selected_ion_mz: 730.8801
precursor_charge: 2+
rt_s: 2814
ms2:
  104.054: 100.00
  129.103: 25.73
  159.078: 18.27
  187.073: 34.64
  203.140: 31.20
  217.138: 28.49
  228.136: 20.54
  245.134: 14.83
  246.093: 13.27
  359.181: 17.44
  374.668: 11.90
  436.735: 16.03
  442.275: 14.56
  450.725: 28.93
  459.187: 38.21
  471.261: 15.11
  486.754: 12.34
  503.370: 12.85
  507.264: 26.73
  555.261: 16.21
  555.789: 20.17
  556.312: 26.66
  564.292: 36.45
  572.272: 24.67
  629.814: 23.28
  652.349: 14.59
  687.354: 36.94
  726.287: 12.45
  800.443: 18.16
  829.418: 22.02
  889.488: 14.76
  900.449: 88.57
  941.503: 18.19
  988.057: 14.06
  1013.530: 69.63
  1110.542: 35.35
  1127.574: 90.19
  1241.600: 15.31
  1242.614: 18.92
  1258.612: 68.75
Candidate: DASNALKEAINMIA (prob. 99%)
Mods: none
Elemental formula: C61H105N17O22S
Matched intensity: 75%
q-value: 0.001
Termini: one end was not made by the enzyme
Stretches of unproven order: D1-A2, S3-A5, K7-E8, I13-A14
Fragment assignments:
104.054,imm. M
159.078,a2+
187.073,b2+
203.140,y2+
217.138,internal MI-CO
228.136,internal IN
245.134,internal MI
246.093,internal NM
436.735,y8-NH3++
450.725,b9++
459.187,b5+
507.264,b10++
564.292,b11++
572.272,b6+
629.814,b12++
829.418,b8+
889.488,y8+
900.449,b9+
1013.530,b10+
1110.542,b11-NH3+
1127.574,b11+
1241.600,b12-NH3+
1242.614,b12-NH3+ iso1
1258.612,b12+

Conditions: This sample is of Desulfofundulus sp. TPOSR origin. Cell pellets sonicated in Tris-HCl, reduced (DTT), denatured (urea), alkylated (acrylamide), protein aggregation capture on magnetic beads, trypsin digestion, C8 cleanup; nanoLC C18 50 min gradient, Orbitrap Exploris 480 MS/MS, label-free quantification. Protein cleavage by trypsin. Measured on Orbitrap Exploris 480 (HCD).